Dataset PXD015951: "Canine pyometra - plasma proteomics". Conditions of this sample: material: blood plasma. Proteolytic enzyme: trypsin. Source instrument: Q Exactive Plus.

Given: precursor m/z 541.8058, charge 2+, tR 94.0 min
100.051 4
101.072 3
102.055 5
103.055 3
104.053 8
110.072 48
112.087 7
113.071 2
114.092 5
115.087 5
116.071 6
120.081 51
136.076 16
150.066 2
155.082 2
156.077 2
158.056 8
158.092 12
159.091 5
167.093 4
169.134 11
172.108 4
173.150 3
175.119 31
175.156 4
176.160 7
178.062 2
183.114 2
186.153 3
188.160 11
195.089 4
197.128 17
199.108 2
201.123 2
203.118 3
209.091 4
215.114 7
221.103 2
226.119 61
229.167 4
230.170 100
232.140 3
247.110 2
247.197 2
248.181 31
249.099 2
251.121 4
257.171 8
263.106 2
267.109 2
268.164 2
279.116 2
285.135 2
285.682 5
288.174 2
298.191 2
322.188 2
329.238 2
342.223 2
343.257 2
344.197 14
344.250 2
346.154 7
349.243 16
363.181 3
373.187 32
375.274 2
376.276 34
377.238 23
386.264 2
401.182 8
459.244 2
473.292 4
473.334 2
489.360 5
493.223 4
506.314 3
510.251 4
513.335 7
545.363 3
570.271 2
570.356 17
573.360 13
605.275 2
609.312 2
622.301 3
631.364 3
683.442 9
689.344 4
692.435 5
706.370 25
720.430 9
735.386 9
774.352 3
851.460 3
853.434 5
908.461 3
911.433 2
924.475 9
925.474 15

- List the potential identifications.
  [+229.1629]-FPVFMGR - 99%

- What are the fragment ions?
  - imm. M, 104.05
- imm. R-NH3, 112.09
- imm. F, 120.08
- y1-NH3, 158.09
- y1, 175.12
- y2-NH3, 215.11
- intact tag, 230.17
- y2, 232.14
- int PVF, 344.20
- y3-NH3, 346.15
- a1, 349.24
- y3, 363.18
- b1, 377.24
- y4-NH3, 493.22
- y4, 510.25
- a3, 545.36
- b3, 573.36
- y5, 609.31
- y6-NH3, 689.34
- a4, 692.44
- y6, 706.37
- b4, 720.43
- b5, 851.46

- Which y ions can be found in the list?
  y1, y2, y3, y4, y5 and y6.